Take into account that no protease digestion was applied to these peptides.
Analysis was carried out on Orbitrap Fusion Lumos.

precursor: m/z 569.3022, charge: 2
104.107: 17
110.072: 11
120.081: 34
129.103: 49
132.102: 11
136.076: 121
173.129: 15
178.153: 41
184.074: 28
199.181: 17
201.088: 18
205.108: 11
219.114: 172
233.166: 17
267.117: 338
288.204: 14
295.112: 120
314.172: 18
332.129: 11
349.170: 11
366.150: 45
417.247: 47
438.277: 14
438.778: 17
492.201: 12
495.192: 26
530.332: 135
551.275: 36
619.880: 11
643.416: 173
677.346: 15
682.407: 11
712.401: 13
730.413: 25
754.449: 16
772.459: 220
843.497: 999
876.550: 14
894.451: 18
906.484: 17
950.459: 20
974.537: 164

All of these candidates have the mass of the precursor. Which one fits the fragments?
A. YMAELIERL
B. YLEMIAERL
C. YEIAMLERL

Answer: A

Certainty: 99%
Peaks accounted for: 132.102 is y1; 136.076 is immonium Y; 201.088 is int. AE; 267.117 is a2; 288.204 is y2; 295.112 is b2; 314.172 is int. AEL; 332.129 is int. MAE; 366.150 is b3; 417.247 is y3; 495.192 is b4; 530.332 is y4; 643.416 is y5; 754.449 is y6-18; 772.459 is y6; 843.497 is y7; 974.537 is y8